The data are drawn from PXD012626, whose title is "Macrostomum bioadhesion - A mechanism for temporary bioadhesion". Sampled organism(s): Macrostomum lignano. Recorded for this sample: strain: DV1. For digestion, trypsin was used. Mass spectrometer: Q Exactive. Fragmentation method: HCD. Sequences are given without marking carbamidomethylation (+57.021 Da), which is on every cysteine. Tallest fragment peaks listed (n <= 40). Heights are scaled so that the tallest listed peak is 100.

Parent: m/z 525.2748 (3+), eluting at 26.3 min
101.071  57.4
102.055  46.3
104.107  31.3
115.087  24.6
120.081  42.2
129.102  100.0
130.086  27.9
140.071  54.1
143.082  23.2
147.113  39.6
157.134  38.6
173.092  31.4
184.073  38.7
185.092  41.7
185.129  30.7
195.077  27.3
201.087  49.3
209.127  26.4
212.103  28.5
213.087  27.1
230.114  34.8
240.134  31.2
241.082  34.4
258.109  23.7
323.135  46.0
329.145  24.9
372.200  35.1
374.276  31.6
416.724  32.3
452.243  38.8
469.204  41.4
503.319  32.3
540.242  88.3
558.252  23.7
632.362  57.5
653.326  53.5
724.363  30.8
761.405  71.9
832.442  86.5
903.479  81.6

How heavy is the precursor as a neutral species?
M = (m/z − 1.00728) × 3 = 1572.803 Da.

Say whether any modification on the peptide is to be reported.
No, none.

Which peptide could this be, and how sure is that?
QTQEALAAEEEKVK
Certainty: very high
Also possible: none close

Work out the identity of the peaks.
101.071: a1, 102.055: imm(E), 115.087: internal-AA-CO, 129.102: y1-H2O, 130.086: y1-NH3, 143.082: internal-AA, 147.113: y1, 157.134: internal-AL-CO, 173.092: internal-EA-CO, 185.129: internal-AL, 201.087: internal-EA, 212.103: b2-H2O, 213.087: b2-NH3, 230.114: b2, 258.109: internal-QE, 329.145: internal-QEA, 372.200: y6-H2O 2+, 374.276: y3, 416.724: y7 2+, 452.243: y8 2+, 469.204: b4-H2O, 503.319: y4, 540.242: b5-H2O, 558.252: b5, 632.362: y5, 653.326: b6-H2O, 724.363: b7-H2O, 761.405: y6, 832.442: y7, 903.479: y8

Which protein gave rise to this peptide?
Paramyosin (A0A1I8H0I2), residues 1051 to 1064; number of other genes with the same peptide: 10.

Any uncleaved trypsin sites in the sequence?
1 altogether: after K12.